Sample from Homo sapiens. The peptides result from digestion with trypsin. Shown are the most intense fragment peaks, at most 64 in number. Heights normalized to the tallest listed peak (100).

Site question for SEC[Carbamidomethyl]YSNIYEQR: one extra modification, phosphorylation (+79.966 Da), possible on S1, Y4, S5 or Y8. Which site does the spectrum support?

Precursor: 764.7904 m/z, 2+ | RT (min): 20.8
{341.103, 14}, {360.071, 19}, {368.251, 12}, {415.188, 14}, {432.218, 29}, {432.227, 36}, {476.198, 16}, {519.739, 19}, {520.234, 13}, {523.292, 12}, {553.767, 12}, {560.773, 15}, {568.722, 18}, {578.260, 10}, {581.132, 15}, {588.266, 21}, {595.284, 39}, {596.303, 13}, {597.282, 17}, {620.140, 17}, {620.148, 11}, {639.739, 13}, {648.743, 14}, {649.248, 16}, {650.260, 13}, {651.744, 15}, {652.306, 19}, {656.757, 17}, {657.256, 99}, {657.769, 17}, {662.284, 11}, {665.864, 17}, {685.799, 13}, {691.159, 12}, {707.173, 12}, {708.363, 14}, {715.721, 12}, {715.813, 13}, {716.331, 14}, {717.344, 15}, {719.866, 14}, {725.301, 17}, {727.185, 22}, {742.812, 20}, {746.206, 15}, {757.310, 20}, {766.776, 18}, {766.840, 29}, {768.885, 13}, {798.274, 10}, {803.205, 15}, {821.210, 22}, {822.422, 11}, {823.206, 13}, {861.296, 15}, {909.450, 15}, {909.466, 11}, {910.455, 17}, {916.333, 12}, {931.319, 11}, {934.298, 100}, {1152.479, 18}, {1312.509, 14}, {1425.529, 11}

For b4 at 620.140 and y7 at 909.450, Y4 gives a match and placement on S5 gives none. A modification at Y4 accounts for y9++ at 656.757, y8 at 1152.479 and y9 at 1312.509, whereas one at S1 does not. ion(s): y4 at 595.284, b6 at 821.210 and b7 at 934.298 | fits: Y4 | does not fit: Y8. It is on Y4, making the peptide SEC[Carbamidomethyl]Y[Phospho]SNIYEQR.

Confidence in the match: 0.99
Fragment assignments: 432.218 y3 +EQR | 595.284 y4 +Y | 708.363 y5 +I | 822.422 y6 +N | 909.450 y7 +S | 1152.479 y8 +Y[Phospho] | 1312.509 y9 +C[Carbamidomethyl] | 656.757 y9++ | 620.140 b4 | 707.173 b5 +S | 821.210 b6 +N | 934.298 b7 +I | 415.188 y3-NH3 | 578.260 y4-NH3 | 803.205 b6-H2O | 715.813 parent-H3PO4++ | 910.455 y7 iso1